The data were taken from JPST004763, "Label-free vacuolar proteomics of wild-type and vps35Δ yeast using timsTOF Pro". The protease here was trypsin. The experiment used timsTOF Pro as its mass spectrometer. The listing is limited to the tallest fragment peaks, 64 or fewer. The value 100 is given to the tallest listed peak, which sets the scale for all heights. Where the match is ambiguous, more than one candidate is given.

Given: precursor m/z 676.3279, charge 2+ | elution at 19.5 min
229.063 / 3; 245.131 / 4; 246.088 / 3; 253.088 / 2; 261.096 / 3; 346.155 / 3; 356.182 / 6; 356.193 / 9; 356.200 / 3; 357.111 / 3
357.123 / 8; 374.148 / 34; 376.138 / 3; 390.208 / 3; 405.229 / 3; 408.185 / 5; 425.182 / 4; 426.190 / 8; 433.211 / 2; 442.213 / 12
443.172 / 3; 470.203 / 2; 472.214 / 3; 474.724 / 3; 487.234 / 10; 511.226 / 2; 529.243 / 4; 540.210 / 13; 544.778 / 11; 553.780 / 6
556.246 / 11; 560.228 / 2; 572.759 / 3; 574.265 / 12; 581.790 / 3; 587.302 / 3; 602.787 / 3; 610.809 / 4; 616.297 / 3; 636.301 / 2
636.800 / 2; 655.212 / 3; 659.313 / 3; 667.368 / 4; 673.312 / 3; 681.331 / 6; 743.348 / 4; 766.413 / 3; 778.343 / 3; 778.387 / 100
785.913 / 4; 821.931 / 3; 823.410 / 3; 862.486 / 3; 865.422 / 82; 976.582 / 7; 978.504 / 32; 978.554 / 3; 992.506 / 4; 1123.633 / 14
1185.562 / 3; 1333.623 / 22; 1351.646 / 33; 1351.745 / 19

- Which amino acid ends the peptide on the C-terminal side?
  Residue: arginine (R).

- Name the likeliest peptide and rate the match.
  MNQLSPFEMVR
Match confidence: near certain
Other contenders: none close

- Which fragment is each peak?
  b2-NH3: 229.063
b2: 246.088
a3: 346.155
int NQL: 356.193
b3-NH3: 357.123
b3: 374.148
y3: 405.229
y7++: 433.211
b4-NH3: 470.203
b4: 487.234
y9-H2O++: 544.778
y9++: 553.780
b5-H2O: 556.246
b5: 574.265
y10++: 610.809
y5: 681.331
y6: 778.387
y7: 865.422
y8: 978.504
prec: 1351.646